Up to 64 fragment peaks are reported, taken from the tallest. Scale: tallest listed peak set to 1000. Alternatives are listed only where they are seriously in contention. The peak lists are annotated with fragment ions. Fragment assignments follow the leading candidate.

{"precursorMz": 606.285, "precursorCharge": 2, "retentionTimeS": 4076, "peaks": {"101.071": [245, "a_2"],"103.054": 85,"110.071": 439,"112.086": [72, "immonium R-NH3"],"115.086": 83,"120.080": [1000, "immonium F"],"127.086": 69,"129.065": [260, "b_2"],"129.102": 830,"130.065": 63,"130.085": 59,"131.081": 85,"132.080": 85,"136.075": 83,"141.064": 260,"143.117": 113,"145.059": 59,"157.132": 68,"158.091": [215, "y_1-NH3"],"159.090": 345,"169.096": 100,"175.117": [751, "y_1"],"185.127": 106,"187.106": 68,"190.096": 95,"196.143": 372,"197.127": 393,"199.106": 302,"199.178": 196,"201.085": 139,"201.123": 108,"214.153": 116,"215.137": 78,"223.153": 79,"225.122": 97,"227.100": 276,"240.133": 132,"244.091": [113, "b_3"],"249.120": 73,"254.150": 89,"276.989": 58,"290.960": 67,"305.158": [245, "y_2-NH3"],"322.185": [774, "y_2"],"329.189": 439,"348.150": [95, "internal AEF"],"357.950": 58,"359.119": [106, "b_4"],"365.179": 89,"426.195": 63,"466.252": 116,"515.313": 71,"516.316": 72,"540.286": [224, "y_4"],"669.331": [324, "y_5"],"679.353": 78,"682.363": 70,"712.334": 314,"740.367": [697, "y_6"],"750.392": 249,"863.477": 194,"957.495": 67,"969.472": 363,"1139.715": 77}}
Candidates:
1. AGDDLAEFAFR, probability 99%
Mods: none; Molecular formula: C54H78N14O18; Matched intensity: 39%; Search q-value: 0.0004; Species: Streptomyces coelicolor; Neutral mass: 1210.555 Da

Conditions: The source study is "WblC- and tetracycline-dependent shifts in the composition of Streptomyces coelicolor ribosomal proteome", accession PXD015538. Organism(s): Streptomyces coelicolor A3(2). The sample: strain: A3(2); material: 70S ribosome fraction; genotype: wblC deletion mutant; treatment: tetracycline; dose: 0.25 µg/ml; time: 2 h. The protease here was trypsin. Tandem mass spectra were obtained on Q Exactive by means of HCD fragmentation.